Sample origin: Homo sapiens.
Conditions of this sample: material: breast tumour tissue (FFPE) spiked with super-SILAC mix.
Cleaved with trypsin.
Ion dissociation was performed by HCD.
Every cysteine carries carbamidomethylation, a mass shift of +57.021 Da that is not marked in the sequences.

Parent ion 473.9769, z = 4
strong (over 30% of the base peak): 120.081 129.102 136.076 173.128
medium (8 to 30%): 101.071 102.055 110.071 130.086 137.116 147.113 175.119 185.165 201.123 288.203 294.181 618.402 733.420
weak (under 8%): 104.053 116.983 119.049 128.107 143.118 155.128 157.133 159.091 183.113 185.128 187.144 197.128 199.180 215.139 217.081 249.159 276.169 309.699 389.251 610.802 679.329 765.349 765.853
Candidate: TVYGN[+0.9840]HERFETTYFK - 90%
Mass error: +2.3 ppm; Matched intensity: 67%; Cleavages seen: 6 of 14; Protein: Acetyl-coenzyme A synthetase, cytoplasmic (ACSS2, Q9NR19); Residues: 528-542; Organism: Homo sapiens; Order not fixed by the main ion series: T1-V2, G4-N5, E7-Y13
Peaks accounted for: imm. Y = 136.076, a2 = 173.128, y1-H2O = 129.102, imm. F = 120.081, b2 = 201.123, imm. H = 110.071, y1 = 147.113, y1-NH3 = 130.086, imm. E = 102.055, y2 = 294.181, y12^2+i = 765.853, y10^2 = 679.329, y12^2 = 765.349, b2-H2O = 183.113, y2-H2O = 276.169, y9^2 = 610.802